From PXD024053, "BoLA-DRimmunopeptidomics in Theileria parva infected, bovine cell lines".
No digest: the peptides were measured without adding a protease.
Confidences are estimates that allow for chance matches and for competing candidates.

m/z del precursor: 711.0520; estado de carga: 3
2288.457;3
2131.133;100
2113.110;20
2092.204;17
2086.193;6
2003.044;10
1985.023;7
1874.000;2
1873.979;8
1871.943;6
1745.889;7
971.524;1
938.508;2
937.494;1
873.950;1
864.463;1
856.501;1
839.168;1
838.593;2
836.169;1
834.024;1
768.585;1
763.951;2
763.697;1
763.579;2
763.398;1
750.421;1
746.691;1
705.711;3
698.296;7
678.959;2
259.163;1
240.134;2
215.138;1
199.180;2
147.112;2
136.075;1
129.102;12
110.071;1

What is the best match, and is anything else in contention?
KEKSWMLEKDHLMSKIK
Estimated confidence: 0.99

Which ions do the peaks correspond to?
m/z 110.071: imm. H
m/z 129.102: y1-H2O
m/z 147.112: y1
m/z 240.134: b2-H2O
m/z 763.398: b12 2+
m/z 856.501: y7
m/z 864.463: y14-H2O 2+
m/z 937.494: y15 2+
m/z 971.524: y8
m/z 1745.889: y14
m/z 1871.943: b15
m/z 1874.000: y15
m/z 1985.023: b16
m/z 2003.044: y16
m/z 2131.133: parent